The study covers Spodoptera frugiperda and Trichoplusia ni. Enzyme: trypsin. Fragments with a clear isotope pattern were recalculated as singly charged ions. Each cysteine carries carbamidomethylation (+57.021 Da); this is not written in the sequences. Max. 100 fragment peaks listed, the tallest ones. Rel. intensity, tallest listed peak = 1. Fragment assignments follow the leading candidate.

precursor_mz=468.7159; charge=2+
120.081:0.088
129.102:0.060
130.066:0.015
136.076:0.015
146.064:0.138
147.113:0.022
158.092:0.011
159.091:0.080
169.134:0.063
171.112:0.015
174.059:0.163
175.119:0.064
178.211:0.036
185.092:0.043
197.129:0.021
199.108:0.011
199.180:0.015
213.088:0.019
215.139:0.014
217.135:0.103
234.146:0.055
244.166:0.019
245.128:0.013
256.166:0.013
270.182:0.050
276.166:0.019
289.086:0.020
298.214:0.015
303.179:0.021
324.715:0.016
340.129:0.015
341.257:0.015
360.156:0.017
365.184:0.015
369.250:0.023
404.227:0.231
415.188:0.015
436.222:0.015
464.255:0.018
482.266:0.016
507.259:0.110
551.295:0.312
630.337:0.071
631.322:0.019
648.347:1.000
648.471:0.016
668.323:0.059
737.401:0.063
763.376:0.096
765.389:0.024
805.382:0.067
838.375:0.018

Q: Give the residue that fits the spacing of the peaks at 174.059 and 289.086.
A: The gap equals 115.027 and corresponds to aspartate (D), which has a residue mass of 115.027.

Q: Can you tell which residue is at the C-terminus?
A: That is arginine (R).

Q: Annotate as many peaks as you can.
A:
y1 +R	175.119
y2 +Q	303.179
y3 +T	404.227
y4 +F	551.295
y5 +P	648.347
y6 +D	763.376
b1 +(+42.01)-M	174.059
b2 +D	289.086
y1-NH3	158.092
y5-H2O	630.337
y5-NH3	631.322
a1	146.064
internal DP-CO	185.092
internal DP	213.088
internal PF-CO	217.135
internal PF	245.128
internal DPF	360.156
imm. F	120.081

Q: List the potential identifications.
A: (+42.01)-MDPFTQR
Match probability: 99%
Alternative assignments: n/a

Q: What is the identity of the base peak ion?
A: The ion y5 gives the peak at m/z 648.347; it corresponds to the last 5 residues (PFTQR), charge 1+.